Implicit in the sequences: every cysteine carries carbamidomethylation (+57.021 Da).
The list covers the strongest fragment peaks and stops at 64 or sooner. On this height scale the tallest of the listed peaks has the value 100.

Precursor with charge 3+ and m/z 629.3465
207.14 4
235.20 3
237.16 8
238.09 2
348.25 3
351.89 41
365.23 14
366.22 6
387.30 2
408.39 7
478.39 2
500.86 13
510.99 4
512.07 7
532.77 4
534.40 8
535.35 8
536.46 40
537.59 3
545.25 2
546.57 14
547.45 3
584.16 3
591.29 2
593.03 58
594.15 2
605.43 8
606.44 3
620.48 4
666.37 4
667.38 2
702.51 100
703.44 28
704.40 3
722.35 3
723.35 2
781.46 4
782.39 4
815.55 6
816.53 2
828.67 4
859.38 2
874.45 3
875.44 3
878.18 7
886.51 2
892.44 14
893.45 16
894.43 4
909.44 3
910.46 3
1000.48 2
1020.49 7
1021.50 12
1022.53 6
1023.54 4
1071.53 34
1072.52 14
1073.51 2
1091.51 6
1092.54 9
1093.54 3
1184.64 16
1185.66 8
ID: LLVGSCGQNAALPAFRVL (prob. 99%)
Monoisotopic mass: 1885.0244 Da; Mass error: -3.6 ppm; Intensity explained: 64%; Bonds covered: 7 of 17; Protein: IgGFc-binding protein (FCGBP, Q9Y6R7); Protein positions: 889-906; Taxon: Homo sapiens; Precursor neutral mass: 1885.018 Da
Peak identities:
351.89 y6++
365.23 b4-H2O
387.30 y3
500.86 b10++
534.40 y4
536.46 y10++ or b11++
593.03 b12++
605.43 y5
606.44 y5 13C
702.51 y6
703.44 y6 13C
828.67 b16++
886.51 y8
1000.48 b10
1071.53 b11
1072.52 b11 13C
1184.64 b12
1185.66 b12 13C

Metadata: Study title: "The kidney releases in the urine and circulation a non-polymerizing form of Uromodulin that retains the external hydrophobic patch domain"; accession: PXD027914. In terms of species, the sample is from Homo sapiens. The sample: method: Orbitrap Fusion Lumos, chymotrypsin digest, CID. Digest: chymotrypsin. Peptides were fragmented with CID. Fragment masses are of low resolution, good to about 0.5 m/z.